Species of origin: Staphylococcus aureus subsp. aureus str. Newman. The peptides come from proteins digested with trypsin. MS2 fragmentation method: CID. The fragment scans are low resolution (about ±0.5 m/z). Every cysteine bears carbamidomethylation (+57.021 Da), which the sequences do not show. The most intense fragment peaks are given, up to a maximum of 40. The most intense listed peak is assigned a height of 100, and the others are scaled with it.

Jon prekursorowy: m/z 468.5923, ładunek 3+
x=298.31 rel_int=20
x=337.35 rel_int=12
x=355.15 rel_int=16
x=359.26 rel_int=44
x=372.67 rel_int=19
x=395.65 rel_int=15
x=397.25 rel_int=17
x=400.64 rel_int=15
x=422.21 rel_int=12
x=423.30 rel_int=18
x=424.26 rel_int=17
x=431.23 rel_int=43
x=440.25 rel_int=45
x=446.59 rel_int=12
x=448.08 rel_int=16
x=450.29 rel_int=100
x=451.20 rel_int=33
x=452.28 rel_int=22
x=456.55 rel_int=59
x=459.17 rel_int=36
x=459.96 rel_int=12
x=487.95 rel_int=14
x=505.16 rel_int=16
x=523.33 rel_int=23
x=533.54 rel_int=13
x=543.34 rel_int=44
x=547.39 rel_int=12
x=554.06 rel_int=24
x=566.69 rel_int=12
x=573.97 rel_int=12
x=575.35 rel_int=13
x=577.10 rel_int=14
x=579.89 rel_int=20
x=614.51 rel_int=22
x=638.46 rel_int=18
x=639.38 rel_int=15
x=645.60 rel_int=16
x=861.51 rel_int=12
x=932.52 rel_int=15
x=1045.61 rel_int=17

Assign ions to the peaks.
359.26 is y(3); 543.34 is y(5); 431.23 is b(9)++; 523.33 is b(11)++; 614.51 is y(6); 579.89 is b(12)++; 1045.61 is b(11); 395.65 is b(8)++; 400.64 is y(7)++; 932.52 is b(10); 573.97 is y(11)++; 861.51 is b(9); 422.21 is b(9)-H2O++

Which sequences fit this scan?
TGVSASTWAAIIAR
Confidence: very high

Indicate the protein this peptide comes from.
Probable transglycosylase IsaA (isaA, A6QK59), residues 169 to 182.